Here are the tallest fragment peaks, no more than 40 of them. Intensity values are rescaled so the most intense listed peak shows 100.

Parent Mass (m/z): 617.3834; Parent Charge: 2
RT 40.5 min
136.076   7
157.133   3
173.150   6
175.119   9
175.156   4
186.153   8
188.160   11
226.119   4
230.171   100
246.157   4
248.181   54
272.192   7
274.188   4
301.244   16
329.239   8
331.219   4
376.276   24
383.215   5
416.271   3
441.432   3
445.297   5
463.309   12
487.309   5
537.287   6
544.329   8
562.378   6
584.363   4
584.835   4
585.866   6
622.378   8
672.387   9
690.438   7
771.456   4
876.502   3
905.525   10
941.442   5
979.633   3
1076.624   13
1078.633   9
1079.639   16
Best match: [TMT6plex]-VSQQVSK[TMT6plex]
Chance of being right: 0.95
Mods: a TMT 6/10/11-plex tag on the N-terminus and a TMT 6/10/11-plex tag on K7
Formula: C48[13C]8H98N12[15N]2O16
Intensity explained: 49%
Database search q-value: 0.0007
Neutral mass: 1232.752 Da
Residues whose order the peaks leave open: none
Fragment annotation:
mz,ion
230.171,whole tag
376.276,y(1)
301.244,a(1)
463.309,y(2)
905.525,y(6)
672.387,b(4)
544.329,b(3)
329.239,b(1)
690.438,y(4)
562.378,y(3)
445.297,y(2)-H2O
771.456,b(5)
416.271,b(2)

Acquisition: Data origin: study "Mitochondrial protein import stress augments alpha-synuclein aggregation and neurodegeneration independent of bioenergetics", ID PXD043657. The sample was prepared from Mus musculus. The sample: material: spinal cord, Triton X-100 insoluble fraction; extract: 0.5% Triton X-100 insoluble fraction. Peptides were produced with trypsin as the protease. For these measurements the instrument was Orbitrap Fusion Lumos.